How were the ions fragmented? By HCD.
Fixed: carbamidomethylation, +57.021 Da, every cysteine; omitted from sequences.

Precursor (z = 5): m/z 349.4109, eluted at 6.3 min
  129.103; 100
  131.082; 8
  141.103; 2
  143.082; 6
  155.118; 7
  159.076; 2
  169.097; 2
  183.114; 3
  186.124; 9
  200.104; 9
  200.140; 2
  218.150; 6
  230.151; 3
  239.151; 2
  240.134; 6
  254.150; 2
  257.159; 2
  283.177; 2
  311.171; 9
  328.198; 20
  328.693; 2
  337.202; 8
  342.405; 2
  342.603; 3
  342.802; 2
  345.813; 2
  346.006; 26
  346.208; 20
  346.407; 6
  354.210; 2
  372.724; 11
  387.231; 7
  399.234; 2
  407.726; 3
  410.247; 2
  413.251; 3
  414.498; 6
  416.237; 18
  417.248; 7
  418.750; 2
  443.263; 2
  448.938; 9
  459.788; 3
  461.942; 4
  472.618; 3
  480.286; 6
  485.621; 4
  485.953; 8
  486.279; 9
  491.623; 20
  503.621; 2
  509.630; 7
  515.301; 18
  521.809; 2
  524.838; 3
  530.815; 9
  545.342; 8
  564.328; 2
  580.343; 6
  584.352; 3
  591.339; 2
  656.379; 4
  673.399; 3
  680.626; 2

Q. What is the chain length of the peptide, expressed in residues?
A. The peptide has 18 residues.

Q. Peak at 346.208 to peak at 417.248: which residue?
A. Between the peaks lies a gap of 71.040, matching alanine (A), for which the residue mass is 71.037.

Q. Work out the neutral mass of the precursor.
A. From (m/z − 1.00728) × 5 we get 1742.018 Da.

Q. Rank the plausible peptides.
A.
1. KAAGAGKVTKSAQKAQKA 0.99

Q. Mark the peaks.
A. 346.006: p-NH3^5, 328.198: b4, 346.208: y3, 491.623: y15^3, 416.237: y8^2, 515.301: y16^3, 372.724: y7^2, 186.124: GK internal, 448.938: y13^3, 200.104: AQ internal, 530.815: y10^2, 311.171: b4-NH3, 131.082: SA-CO internal, 545.342: y5, 337.202: y6^2, 417.248: y4, 387.231: y11^3, 480.286: y9^2, 580.343: y11^2, 143.082: AA internal, 218.150: y2, 656.379: y6-NH3, 230.151: TK internal, 673.399: y6, 472.618: y14^3, 584.352: b7, 183.114: b2-NH3, 407.726: y8-NH3^2, 354.210: y10^3, 200.140: b2, 399.234: b5, 254.150: b3-NH3, 328.693: y6-NH3^2, 345.813: p-H2O^5, 521.809: y10-H2O^2, 159.076: SA internal, 591.339: b13-NH3^2, 257.159: QK internal

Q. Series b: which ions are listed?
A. b2, b4, b5 and b7.

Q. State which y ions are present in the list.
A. y2, y3, y4, y5, y6, y7, y8, y9, y10, y11, y13, y14, y15 and y16.

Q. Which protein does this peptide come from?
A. Elongation factor 1-alpha 1 (EEF1A1, P68104), residues 444 to 461; it is shared, with other genes numbering 1.